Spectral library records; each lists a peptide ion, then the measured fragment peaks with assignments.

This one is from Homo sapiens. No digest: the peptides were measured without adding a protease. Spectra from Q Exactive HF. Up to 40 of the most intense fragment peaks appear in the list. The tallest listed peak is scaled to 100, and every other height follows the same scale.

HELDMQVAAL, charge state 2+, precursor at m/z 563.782
#1 84.04; 36 <imm(E-H2O)>
#2 84.08; 5
#3 86.10; 64 <imm(L/I)>
#4 91.06; 14
#5 101.07; 26 <imm(Q)>
#6 104.05; 38 <imm(M)>
#7 110.07; 15 <imm(H)>
#8 115.09; 13 <internal-AA-CO>
#9 120.08; 8
#10 129.07; 15
#11 129.10; 11
#12 132.10; 43 <y1>
#13 136.07; 9
#14 143.08; 22 <internal-AA>
#15 157.13; 10
#16 167.05; 15
#17 171.11; 7 <internal-VA>
#18 203.14; 35 <y2>
#19 215.14; 4
#20 267.11; 21 <b2>
#21 313.63; 8 <b5++>
#22 362.18; 4 <b3-H2O>
#23 377.66; 11 <b6++>
#24 419.00; 5
#25 427.19; 12 <b7++>
#26 475.00; 11
#27 495.22; 33 <b4>
#28 495.76; 4
#29 507.23; 11
#30 526.86; 5
#31 598.26; 6 <a5>
#32 626.26; 42 <b5>
#33 643.28; 26
#34 726.33; 5 <a6>
#35 736.31; 5 <b6-H2O>
#36 754.32; 100 <b6>
#37 825.38; 11
#38 853.38; 15 <b7>
#39 924.42; 11 <b8>
#40 931.36; 4
Posterior probability: 99%

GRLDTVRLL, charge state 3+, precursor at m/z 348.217
#1 74.06; 31 <imm(T)>
#2 75.63; 7
#3 79.24; 7
#4 79.27; 7
#5 81.07; 14
#6 84.08; 13
#7 86.10; 100 <imm(L/I)>
#8 88.04; 9 <imm(D)>
#9 105.03; 15
#10 111.12; 14
#11 112.09; 14 <imm(R-NH3)>
#12 114.49; 9
#13 120.08; 13
#14 123.12; 34
#15 136.06; 26
#16 136.08; 7
#17 143.09; 12
#18 145.05; 9
#19 163.26; 8
#20 189.05; 7
#21 193.14; 14
#22 197.10; 40 <b2-NH3>
#23 202.11; 26
#24 214.13; 31 <b2>
#25 226.72; 7
#26 239.15; 12
#27 249.15; 8
#28 261.15; 7
#29 266.40; 7
#30 271.18; 9
#31 327.21; 8 <b3>
#32 330.15; 9
#33 370.25; 9
#34 399.73; 10 <b7++>
#35 401.29; 60 <y3>
#36 442.24; 32 <b4>
#37 500.35; 24 <y4>
#38 543.29; 10 <b5>
#39 801.05; 9
Posterior probability: 99%

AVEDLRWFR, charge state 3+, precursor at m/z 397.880
#1 84.04; 12 <imm(E-H2O)>
#2 84.08; 38
#3 86.10; 71 <imm(L/I)>
#4 102.06; 9 <imm(E)>
#5 102.09; 13
#6 110.07; 19
#7 112.09; 10 <imm(R-NH3)>
#8 115.09; 12
#9 120.08; 47 <imm(F)>
#10 123.12; 49
#11 129.10; 42
#12 130.09; 8
#13 136.08; 29
#14 143.09; 24
#15 143.12; 100 <a2>
#16 145.05; 11
#17 158.09; 10 <y1-NH3>
#18 159.11; 22
#19 168.14; 8
#20 171.11; 9 <b2>
#21 175.12; 24 <y1>
#22 177.48; 8
#23 184.13; 10
#24 201.12; 8
#25 202.11; 32
#26 253.17; 9
#27 284.18; 13
#28 288.20; 10
#29 322.19; 12 <y2>
#30 379.10; 8
#31 382.95; 10
#32 389.23; 91 <y5++>
#33 446.74; 16 <y6++>
#34 447.24; 8
#35 508.26; 16 <y3>
#36 509.28; 8
#37 511.26; 25 <y7++>
#38 560.80; 18 <y8++>
#39 647.34; 16 <y4-NH3>
#40 1227.39; 8
Posterior probability: 99%

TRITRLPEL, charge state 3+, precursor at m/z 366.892
#1 81.07; 13
#2 84.04; 10 <imm(E-H2O)>
#3 84.08; 44
#4 86.06; 6
#5 86.10; 100 <imm(L/I)>
#6 86.10; 6
#7 102.06; 12 <imm(E)>
#8 112.09; 5 <imm(R-NH3)>
#9 120.08; 34
#10 123.12; 22
#11 129.10; 18
#12 130.09; 7
#13 132.10; 23 <y1>
#14 134.99; 5
#15 143.09; 14
#16 147.11; 10
#17 167.07; 5
#18 168.14; 16
#19 183.10; 7
#20 193.14; 5
#21 199.11; 6
#22 202.11; 23
#23 223.09; 11
#24 227.06; 6
#25 241.13; 8 <b2-NH3>
#26 242.02; 5
#27 243.17; 10
#28 245.07; 5
#29 254.02; 9
#30 257.19; 5
#31 265.16; 5
#32 285.01; 6
#33 314.70; 35 <b5++>
#34 357.24; 16
#35 371.24; 15 <b3>
#36 419.76; 7 <b7++>
#37 464.29; 6
#38 470.29; 41
#39 484.29; 13 <b8++>
#40 724.45; 5 <b6-NH3>
Posterior probability: 99%

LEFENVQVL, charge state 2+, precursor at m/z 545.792
#1 84.04; 14 <imm(E-H2O)>
#2 86.10; 100 <imm(L/I)>
#3 86.10; 8
#4 101.07; 18 <imm(Q)>
#5 102.05; 7 <imm(E)>
#6 120.08; 16 <imm(F)>
#7 123.05; 5
#8 132.10; 26 <y1>
#9 133.09; 6
#10 189.09; 7
#11 215.14; 8 <a2>
#12 217.08; 10
#13 226.51; 5
#14 228.13; 8
#15 231.17; 12 <y2>
#16 243.13; 11 <b2>
#17 249.12; 5
#18 277.12; 8
#19 327.64; 7
#20 333.40; 5
#21 338.51; 5
#22 341.14; 6
#23 355.69; 5
#24 380.66; 13
#25 383.80; 5
#26 390.21; 6 <b3>
#27 391.16; 11 <internal-FEN>
#28 401.17; 20
#29 424.18; 15
#30 465.69; 10
#31 473.69; 7
#32 479.69; 14
#33 488.70; 59
#34 623.72; 5
#35 633.29; 10 <b5>
#36 916.42; 5
#37 1017.89; 6
Posterior probability: 98%